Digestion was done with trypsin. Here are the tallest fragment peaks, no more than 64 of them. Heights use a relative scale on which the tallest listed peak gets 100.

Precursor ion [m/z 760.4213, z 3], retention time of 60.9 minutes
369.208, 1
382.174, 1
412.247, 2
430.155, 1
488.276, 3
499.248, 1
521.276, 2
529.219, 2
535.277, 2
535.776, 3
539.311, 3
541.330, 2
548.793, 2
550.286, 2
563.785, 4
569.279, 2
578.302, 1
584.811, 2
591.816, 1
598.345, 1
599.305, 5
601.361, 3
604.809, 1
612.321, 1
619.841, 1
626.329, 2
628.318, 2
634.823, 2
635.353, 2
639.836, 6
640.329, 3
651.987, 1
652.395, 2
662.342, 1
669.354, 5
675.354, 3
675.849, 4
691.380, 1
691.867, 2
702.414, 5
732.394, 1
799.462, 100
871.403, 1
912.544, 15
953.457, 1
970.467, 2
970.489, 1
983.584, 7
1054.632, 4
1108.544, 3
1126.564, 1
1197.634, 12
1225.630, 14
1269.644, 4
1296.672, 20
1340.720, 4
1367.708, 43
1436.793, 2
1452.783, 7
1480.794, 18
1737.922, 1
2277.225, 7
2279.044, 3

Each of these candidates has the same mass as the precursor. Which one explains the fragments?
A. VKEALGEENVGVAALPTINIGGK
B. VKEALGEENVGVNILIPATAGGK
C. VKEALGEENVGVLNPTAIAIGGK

Option A. Match counts for b and y ions: 17 for A, 9 for B and 9 for C.

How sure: 0.99
Fragment annotation:
488.276: y5
601.361: y6
702.414: y7
799.462: y8
912.544: y9
983.584: y10
1054.632: y11
541.330: b5
598.345: b6
970.489: b9
535.277: b10++
1126.564: b11
563.785: b11++
1225.630: b12
1296.672: b13
1367.708: b14
1480.794: b15
953.457: b9-NH3
1108.544: b11-H2O
604.809: b12-NH3++
639.836: b13-H2O++
640.329: b13-NH3++
675.354: b14-H2O++
675.849: b14-NH3++
732.394: b15-NH3++
1197.634: a12
430.155: int GEEN
539.311: int PTINI